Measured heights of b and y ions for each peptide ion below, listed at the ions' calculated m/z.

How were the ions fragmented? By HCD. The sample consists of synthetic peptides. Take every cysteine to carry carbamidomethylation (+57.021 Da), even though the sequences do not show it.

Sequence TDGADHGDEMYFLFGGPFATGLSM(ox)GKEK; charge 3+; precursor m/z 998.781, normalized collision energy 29
147.11		17 = y1
276.16		8 = y2
461.27		22 = y4
596.71		44 = b11(2+)
597.23		41 = b6
608.31		14 = y5
641.33		91 = y12(2+)
669.84		78 = y13(2+)
695.34		45 = y6
698.35		61 = y14(2+)
726.79		21 = b13(2+)
769.27		13 = b8
771.88		54 = y15(2+)
808.42		23 = y7
828.43		15 = y16(2+)
857.35		17 = b16(2+)
865.44		69 = y8
898.32		21 = b9
966.49		82 = y9
1029.36		66 = b10
1037.53		53 = y10
1184.60		24 = y11
1192.42		100 = b11
1281.65		63 = y12
1338.67		24 = y13
1339.49		83 = b12
1395.69		74 = y14
1452.57		68 = b13
1542.76		36 = y15
1599.64		30 = b14
1656.66		15 = b15
1713.68		19 = b16

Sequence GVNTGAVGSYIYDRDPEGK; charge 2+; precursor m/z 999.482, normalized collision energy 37
136.07		8 = imm(Y)
147.11		8 = y1
157.10		20 = b2
204.13		35 = y2
271.14		16 = b3
333.18		6 = y3
372.19		8 = b4
429.21		6 = b5
430.23		52 = y4
500.25		16 = b6
545.26		5 = y5
599.31		3 = b7
700.33		4 = y12(2+)
701.36		56 = y6
813.89		3 = y15(2+)
816.38		16 = y7
979.45		37 = y8
1092.53		25 = y9
1255.60		22 = y10
1342.63		22 = y11
1399.65		100 = y12
1498.72		43 = y13
1568.73		14 = b15
1569.75		22 = y14
1626.78		23 = y15
1727.82		4 = y16

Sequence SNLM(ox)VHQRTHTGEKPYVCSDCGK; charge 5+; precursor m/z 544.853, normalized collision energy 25
147.11		8 = y1
202.08		100 = b2
315.17		9 = b3
363.63		9 = y6(2+)
364.16		37 = y3
479.19		9 = y4
500.89		6 = y13(3+)
503.24		5 = b13(3+)
543.22		11 = y9(2+)
561.27		12 = b5
566.22		28 = y5
674.98		14 = y17(3+)
700.30		16 = y12(2+)
720.66		10 = y18(3+)
726.25		35 = y6
750.83		10 = y13(2+)
753.68		15 = y19(3+)
754.36		7 = b13(2+)

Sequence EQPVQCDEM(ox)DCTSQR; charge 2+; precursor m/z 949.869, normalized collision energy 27
175.12		2 = y1
258.11		6 = b2
303.18		1 = y2
355.16		1 = b3
390.21		3 = y3
454.23		2 = b4
491.26		3 = y4
582.29		2 = b5
651.29		3 = y5
723.26		7 = y11(2+)
742.32		1 = b6
766.31		3 = y6
772.79		1 = y12(2+)
821.32		100 = y13(2+)
857.35		1 = b7
885.35		1 = y14(2+)
913.35		3 = y7
1042.39		3 = y8
1133.42		1 = b9
1157.42		4 = y9
1248.45		1 = b10
1317.45		9 = y10
1445.51		6 = y11
1544.58		1 = y12
1641.63		3 = y13

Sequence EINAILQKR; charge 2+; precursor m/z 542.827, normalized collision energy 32
175.12		22 = y1
243.13		17 = b2
272.68		1 = y4(2+)
303.21		10 = y2
329.22		5 = y5(2+)
357.18		17 = b3
364.74		9 = y6(2+)
421.76		31 = y7(2+)
428.21		18 = b4
431.27		29 = y3
478.31		7 = y8(2+)
541.30		3 = b5
544.36		99 = y4
654.38		1 = b6
657.44		62 = y5
728.48		46 = y6
842.52		100 = y7
955.60		1 = y8